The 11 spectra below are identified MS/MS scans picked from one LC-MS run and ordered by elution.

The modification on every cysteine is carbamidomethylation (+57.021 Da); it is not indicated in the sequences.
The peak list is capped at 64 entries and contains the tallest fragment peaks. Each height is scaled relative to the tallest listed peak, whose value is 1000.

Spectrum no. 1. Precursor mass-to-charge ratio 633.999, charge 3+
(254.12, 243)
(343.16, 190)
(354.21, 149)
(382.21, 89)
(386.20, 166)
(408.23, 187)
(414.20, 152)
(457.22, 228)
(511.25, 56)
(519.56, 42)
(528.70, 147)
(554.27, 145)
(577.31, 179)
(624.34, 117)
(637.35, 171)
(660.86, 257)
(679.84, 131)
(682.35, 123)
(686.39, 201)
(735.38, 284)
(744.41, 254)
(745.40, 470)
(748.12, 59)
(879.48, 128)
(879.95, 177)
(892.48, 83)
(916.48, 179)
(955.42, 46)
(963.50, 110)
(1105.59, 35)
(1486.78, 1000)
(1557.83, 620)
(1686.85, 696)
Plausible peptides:
- AAAEAPAAAAAAASKDEAKSK: 0.90
Molecular formula: C79H134N24O30 | Share of listed intensity explained: 51% | Protein match: Cytochrome c peroxidase, mitochondrial (CHLRE_09g401886v5, A0A2K3DF40)
Labelled peaks:
892.48  y8
963.50  y9
1105.59  y11
624.34  y13++
1486.78  y16
1557.83  y17
1686.85  y18
343.16  b4
414.20  b5
511.25  b6
735.38  y16-NH3++
386.20  a5
382.21  internal PAAAA

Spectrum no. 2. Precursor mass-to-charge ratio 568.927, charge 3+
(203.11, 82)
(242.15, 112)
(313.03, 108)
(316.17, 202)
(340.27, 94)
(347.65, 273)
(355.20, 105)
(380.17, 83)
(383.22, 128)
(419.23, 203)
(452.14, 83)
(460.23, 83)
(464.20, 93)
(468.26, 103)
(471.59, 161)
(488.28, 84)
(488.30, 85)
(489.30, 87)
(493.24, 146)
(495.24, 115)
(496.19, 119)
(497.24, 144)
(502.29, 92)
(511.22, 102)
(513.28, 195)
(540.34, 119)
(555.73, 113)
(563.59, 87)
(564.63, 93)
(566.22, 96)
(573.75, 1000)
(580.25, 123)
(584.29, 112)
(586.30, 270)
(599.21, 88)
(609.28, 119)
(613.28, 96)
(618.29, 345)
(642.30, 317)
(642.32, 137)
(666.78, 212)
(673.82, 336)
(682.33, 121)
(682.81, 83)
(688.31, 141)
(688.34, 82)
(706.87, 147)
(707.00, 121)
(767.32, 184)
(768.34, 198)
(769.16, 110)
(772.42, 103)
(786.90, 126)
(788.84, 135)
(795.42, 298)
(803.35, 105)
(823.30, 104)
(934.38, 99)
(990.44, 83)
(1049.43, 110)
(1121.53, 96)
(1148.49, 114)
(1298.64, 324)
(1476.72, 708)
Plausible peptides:
- VATTWPPEEGAADSHH: 0.90
Molecular formula: C74H105N21O26 | Share of listed intensity explained: 21% | Protein match: Uncharacterized protein (CHLRE_12g537450v5, A0A2K3D591)
Labelled peaks:
380.17  y3
566.22  y5
347.65  y7++
1049.43  y10
573.75  y11++
666.78  y12++
803.35  y15++
934.38  y9-H2O
355.20  b4-H2O
1121.53  b11-H2O

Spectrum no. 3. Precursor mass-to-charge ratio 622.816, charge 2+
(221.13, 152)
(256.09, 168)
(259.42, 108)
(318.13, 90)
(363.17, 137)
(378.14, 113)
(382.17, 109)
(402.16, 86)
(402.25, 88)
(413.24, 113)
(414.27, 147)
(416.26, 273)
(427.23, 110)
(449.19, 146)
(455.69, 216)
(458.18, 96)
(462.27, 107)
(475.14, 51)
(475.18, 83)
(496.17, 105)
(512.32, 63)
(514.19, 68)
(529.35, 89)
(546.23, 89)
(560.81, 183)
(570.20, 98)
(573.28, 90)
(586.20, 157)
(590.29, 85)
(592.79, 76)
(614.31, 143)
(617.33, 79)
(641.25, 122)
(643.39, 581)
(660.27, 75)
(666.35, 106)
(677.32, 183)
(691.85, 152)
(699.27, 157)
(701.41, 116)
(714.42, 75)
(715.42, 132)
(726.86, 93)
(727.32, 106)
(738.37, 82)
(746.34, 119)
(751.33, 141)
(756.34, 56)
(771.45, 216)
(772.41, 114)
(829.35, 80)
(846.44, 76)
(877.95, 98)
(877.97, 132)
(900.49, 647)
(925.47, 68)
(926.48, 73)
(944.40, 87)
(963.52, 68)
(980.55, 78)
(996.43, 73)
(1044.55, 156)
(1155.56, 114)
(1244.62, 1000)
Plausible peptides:
- AEGSEGAGGLLGAR: 0.99
Molecular formula: C50H85N17O20 | Share of listed intensity explained: 39% | Protein match: RAP domain-containing protein (CHLRE_10g426200v5, A0A2K3D9H6)
Labelled peaks:
416.26  y4
529.35  y5
643.39  y7
714.42  y8
771.45  y9
900.49  y10
1044.55  y12
829.35  b10
512.32  y5-NH3
1155.56  y13-H2O
641.25  b8-H2O
614.31  parent-NH3++
1244.62  parent

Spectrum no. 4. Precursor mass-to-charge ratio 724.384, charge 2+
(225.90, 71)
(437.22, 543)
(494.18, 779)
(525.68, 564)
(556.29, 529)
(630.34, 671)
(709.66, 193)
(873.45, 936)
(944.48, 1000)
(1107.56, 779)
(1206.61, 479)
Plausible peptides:
- QLVYAAGDQVEVR: 0.90
Molecular formula: C63H102N18O21 | Share of listed intensity explained: 67% | Protein match: Uncharacterized protein (CHLRE_10g424550v5, A8ICA5)
Labelled peaks:
630.34  y5
873.45  y8
437.22  y8++
944.48  y9
1107.56  y10
1206.61  y11

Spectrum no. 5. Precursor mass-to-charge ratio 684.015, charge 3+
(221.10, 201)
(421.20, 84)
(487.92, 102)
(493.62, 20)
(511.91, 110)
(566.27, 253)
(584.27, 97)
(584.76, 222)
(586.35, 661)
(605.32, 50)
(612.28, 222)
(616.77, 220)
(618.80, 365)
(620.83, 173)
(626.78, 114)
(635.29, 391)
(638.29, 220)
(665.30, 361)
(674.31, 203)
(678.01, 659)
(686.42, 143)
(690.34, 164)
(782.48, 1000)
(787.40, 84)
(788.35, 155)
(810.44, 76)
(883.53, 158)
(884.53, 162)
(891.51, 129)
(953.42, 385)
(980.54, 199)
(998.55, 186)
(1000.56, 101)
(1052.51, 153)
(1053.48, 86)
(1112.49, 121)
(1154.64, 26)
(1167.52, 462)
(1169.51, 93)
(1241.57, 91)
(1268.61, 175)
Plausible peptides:
- TKSSEAEYGVDTPVPASALK: 0.90
Molecular formula: C89H144N22O33 | Share of listed intensity explained: 49% | Protein match: Mitochondrial NADH:ubiquinone oxidoreductase 23 kDa subunit (CHLRE_14g617826v5, Q6QAY4)
Labelled peaks:
586.35  y6
782.48  y8
883.53  y9
998.55  y10
1154.64  y12
953.42  b9
1052.51  b10
1167.52  b11
584.27  b11++
980.54  y10-H2O
674.31  b13-H2O++
678.01  parent-H2O+++
884.53  y9 13C

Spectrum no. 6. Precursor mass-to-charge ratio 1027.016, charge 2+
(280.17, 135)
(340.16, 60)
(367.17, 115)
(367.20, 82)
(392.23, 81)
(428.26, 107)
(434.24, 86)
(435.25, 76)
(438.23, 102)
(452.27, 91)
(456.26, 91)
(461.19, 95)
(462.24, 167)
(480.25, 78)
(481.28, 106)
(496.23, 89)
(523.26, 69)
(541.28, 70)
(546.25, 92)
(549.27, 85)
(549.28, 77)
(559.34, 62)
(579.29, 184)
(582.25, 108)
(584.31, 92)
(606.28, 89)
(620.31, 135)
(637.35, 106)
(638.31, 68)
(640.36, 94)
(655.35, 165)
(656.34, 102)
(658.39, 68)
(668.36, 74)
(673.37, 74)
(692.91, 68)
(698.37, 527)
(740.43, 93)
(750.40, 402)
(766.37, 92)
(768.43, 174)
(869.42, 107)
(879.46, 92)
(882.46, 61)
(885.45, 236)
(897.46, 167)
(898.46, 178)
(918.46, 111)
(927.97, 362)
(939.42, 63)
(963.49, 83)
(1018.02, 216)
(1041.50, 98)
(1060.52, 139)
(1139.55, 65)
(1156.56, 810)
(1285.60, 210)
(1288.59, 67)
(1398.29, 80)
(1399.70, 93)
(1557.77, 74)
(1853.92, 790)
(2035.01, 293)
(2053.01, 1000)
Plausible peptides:
- QAPSLSALEPSSPDDVAAAAR: 0.90
Molecular formula: C86H141N25O33 | Share of listed intensity explained: 43% | Protein match: Prolyl 4-hydroxylase alpha subunit domain-containing protein (CHLRE_12g504100v5, A0A2K3D315)
Labelled peaks:
673.37  y7
885.45  y9
1156.56  y12
1285.60  y13
1853.92  y19
584.31  b6
655.35  b7
768.43  b8
897.46  b9
656.34  y7-NH3
1041.50  y11-H2O
1139.55  y12-NH3
918.46  y19-H2O++
367.17  b4-NH3
480.25  b5-NH3
638.31  b7-NH3
750.40  b8-H2O
879.46  b9-H2O
740.43  a8
1018.02  parent-H2O++
898.46  b9 13C

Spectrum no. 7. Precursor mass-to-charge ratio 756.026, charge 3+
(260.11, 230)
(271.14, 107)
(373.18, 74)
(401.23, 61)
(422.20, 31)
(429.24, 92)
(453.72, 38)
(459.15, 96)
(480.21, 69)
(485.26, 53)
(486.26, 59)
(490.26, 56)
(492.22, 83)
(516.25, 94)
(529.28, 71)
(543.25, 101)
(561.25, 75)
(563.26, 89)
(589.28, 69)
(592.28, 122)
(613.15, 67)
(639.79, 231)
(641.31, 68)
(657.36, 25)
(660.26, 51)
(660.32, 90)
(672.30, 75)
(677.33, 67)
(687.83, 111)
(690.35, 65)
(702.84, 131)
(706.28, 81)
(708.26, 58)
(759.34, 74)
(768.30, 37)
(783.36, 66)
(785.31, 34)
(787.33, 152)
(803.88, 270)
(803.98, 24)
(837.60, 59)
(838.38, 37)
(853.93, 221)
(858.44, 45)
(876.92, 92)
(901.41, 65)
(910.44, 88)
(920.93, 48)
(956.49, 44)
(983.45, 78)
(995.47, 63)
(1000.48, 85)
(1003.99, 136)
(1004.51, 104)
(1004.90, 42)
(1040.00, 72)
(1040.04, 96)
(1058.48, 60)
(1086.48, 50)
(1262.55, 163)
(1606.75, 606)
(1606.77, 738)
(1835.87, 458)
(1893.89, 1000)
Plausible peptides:
- GMALGMVSQLPEEDATSMSRR: 0.90
Molecular formula: C91H156N28O33S3 | Share of listed intensity explained: 39% | Protein match: AAA+ ATPase domain-containing protein (CHLRE_13g568400v5, A0A2K3CZG9)
Labelled peaks:
639.79  y11++
1606.75  y14
803.88  y14++
1893.89  y17
1003.99  y18++
260.11  b3
561.25  b6
660.32  b7
401.23  y3-NH3
453.72  y8-NH3++
687.83  y12-NH3++
910.44  y16-NH3++
995.47  y18-NH3++
543.25  b6-H2O

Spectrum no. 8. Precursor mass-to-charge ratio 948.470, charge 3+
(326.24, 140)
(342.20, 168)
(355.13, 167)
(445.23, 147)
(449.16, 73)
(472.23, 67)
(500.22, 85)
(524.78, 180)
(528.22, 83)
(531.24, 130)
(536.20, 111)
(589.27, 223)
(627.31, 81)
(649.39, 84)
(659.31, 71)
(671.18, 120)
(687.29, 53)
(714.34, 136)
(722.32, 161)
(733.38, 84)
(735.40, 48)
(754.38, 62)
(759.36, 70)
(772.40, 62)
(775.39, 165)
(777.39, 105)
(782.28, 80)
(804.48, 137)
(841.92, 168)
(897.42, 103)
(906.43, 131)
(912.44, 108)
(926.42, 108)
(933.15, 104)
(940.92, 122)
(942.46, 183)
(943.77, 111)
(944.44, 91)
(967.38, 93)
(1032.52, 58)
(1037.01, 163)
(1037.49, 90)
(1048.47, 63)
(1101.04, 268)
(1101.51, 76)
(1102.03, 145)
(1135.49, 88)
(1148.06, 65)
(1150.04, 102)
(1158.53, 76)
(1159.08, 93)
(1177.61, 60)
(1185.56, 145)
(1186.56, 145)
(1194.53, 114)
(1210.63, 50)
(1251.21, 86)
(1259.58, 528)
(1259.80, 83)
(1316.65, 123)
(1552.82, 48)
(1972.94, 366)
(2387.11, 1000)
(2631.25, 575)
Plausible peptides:
- IVLMADEVYQENVYQDERPFVSAK: 0.90
Molecular formula: C127H195N31O41S | Share of listed intensity explained: 44%
Labelled peaks:
804.48  y7
524.78  y9++
1972.94  y16
1101.04  y18++
1158.53  y19++
2387.11  y20
1259.58  y21++
2631.25  y22
326.24  b3
772.40  b7
1150.04  y19-NH3++
1185.56  y20-NH3++
754.38  b7-H2O
942.46  parent-H2O+++
536.20  internal YQDE

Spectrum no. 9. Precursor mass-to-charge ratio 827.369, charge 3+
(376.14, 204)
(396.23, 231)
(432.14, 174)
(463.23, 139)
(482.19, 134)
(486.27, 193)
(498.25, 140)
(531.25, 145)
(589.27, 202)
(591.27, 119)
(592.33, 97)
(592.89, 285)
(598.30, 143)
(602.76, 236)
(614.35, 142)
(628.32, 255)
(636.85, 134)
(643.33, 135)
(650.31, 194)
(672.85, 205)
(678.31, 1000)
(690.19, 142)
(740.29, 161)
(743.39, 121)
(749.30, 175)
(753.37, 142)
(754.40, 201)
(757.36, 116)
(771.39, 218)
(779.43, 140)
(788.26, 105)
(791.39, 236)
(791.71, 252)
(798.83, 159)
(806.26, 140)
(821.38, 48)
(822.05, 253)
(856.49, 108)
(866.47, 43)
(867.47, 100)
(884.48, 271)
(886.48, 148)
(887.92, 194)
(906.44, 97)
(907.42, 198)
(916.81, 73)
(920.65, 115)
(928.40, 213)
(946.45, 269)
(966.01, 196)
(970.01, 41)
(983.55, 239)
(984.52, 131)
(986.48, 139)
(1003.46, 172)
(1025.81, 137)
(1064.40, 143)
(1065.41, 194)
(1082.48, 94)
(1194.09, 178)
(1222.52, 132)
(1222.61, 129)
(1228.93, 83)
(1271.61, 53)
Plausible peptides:
- TAAGLVEELVDCSGGDDISEETGR: 0.90
Molecular formula: C99H162N28O44S | Share of listed intensity explained: 31% | Protein match: Uncharacterized protein (CHLRE_10g436650v5, A0A2K3DA87)
Labelled peaks:
591.27  y5
678.31  y6
791.39  y7
1222.52  y12
749.30  y14++
798.83  y15++
771.39  b8
884.48  b9
983.55  b10
602.76  y12-H2O++
740.29  y14-H2O++
396.23  b5-H2O
753.37  b8-H2O
866.47  b9-H2O
821.38  parent-H2O+++

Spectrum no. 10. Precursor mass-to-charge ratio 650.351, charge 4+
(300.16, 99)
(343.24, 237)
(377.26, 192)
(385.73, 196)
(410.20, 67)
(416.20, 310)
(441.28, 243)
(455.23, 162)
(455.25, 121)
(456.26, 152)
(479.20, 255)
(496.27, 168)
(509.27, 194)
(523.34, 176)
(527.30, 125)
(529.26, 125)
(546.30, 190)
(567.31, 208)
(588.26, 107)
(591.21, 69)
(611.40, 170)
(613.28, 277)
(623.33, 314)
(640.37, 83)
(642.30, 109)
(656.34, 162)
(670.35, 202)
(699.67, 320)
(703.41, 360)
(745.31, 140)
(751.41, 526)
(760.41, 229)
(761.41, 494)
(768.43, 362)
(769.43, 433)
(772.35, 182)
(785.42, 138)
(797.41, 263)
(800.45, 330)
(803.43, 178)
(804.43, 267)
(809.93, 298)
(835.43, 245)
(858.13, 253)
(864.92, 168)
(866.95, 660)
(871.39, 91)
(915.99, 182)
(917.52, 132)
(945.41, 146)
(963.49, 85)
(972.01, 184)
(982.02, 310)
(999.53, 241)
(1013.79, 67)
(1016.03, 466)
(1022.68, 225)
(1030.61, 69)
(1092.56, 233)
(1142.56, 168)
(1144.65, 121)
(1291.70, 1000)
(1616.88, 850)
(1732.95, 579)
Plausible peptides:
- VLNAGLAEVDPDLFDIIEKEKNR: 0.90
Molecular formula: C115H188N30O38 | Share of listed intensity explained: 32% | Protein match: Serine hydroxymethyltransferase (shmt, Q8W4V3)
Labelled peaks:
546.30  y4
803.43  y6
1144.65  y9
1291.70  y10
760.41  y12++
1616.88  y13
915.99  y15++
1016.03  y17++
455.25  b5
768.43  b8
529.26  y4-NH3
785.42  y6-H2O
972.01  y16-NH3++
1092.56  y19-NH3++
751.41  b8-NH3
300.16  internal AEV

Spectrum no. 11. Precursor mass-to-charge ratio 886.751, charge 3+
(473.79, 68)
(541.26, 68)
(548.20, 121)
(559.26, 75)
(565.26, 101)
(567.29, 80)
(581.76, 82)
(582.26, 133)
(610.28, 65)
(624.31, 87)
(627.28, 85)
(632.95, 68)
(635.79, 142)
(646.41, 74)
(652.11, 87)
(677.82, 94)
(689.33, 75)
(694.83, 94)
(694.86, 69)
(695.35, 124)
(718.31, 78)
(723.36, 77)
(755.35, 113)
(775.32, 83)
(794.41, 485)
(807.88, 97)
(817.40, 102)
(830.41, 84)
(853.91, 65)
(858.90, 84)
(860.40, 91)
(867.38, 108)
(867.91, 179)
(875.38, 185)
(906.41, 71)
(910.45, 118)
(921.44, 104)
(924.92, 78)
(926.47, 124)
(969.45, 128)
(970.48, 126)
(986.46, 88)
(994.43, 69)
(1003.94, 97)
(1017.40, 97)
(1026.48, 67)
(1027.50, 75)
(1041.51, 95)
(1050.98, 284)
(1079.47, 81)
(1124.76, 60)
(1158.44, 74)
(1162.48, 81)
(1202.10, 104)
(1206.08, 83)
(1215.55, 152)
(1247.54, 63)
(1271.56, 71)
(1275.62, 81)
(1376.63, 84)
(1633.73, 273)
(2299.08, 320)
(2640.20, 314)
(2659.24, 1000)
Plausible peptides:
- TQESLEEGCKLIDETMASFQDVK: 0.90
Molecular formula: C111H180N28O43S2 | Share of listed intensity explained: 21% | Protein match: Succinate dehydrogenase [ubiquinone] flavoprotein subunit, mitochondrial (CHLRE_14g619133v5, A8HP06)
Labelled peaks:
723.36  y6
794.41  y7
1026.48  y9
635.79  y11++
921.44  y16++
559.26  b5
581.76  b10++
867.38  b15++
627.28  y11-NH3++
1206.08  y21-H2O++
541.26  b5-H2O
1017.40  b9-NH3
807.88  b14-H2O++
858.90  b15-NH3++
1247.54  b22-H2O++

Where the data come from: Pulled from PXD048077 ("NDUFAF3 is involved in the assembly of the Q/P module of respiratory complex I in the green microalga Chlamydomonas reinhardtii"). Taxonomy: Chlamydomonas reinhardtii. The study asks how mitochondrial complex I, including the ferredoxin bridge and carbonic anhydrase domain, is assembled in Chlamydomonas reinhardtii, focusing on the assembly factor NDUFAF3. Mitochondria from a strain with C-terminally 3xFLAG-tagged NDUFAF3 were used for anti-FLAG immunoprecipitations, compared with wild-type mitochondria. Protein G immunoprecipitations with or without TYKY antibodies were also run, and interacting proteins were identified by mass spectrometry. The digestion used trypsin. For these measurements the instrument was Q Exactive.